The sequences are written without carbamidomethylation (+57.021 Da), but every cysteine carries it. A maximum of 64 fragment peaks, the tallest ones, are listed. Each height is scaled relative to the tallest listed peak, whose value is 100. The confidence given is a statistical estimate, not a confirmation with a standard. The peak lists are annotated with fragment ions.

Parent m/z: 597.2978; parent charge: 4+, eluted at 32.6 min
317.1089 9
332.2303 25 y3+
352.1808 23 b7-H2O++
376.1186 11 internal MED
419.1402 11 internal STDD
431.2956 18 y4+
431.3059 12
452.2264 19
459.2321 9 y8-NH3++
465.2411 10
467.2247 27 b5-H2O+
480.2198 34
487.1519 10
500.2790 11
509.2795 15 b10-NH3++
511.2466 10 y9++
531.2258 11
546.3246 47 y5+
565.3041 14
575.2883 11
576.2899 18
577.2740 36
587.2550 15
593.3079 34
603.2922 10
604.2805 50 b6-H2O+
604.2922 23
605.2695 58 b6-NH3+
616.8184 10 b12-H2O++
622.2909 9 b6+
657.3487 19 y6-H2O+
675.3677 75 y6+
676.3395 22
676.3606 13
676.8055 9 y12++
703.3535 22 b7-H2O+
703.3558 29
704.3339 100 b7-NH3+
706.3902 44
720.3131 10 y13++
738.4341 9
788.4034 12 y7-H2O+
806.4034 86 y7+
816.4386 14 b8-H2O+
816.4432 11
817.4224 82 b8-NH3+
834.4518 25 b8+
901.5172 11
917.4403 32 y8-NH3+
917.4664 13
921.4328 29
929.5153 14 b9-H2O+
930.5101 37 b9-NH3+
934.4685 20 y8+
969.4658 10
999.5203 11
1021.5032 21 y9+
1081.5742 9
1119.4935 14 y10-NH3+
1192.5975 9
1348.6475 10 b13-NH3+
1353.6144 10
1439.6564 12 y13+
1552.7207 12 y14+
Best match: QLGADHVIISTDDSQMEDVKGK
Est. probability: 0.99
Runners-up: none in contention
Modified residues: none
Calculated monoisotopic mass: 2385.1482 Da
Precursor mass error: +5.8 ppm
Share of listed intensity explained: 65%
Cleavages seen: 11 of 21
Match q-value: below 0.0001
Taxon: Chryseobacterium nematophagum

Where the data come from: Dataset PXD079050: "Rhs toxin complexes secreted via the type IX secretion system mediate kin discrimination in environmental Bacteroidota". The analysed material came from Chryseobacterium nematophagum. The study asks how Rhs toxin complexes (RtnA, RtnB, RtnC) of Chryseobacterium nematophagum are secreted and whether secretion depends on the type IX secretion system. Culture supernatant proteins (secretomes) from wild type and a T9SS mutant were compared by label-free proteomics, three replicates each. Experimental condition: material: culture supernatant (secreted proteins); time: overnight culture; extract: TCA precipitation. The proteins were cleaved with trypsin. Instrument for these spectra: timsTOF HT.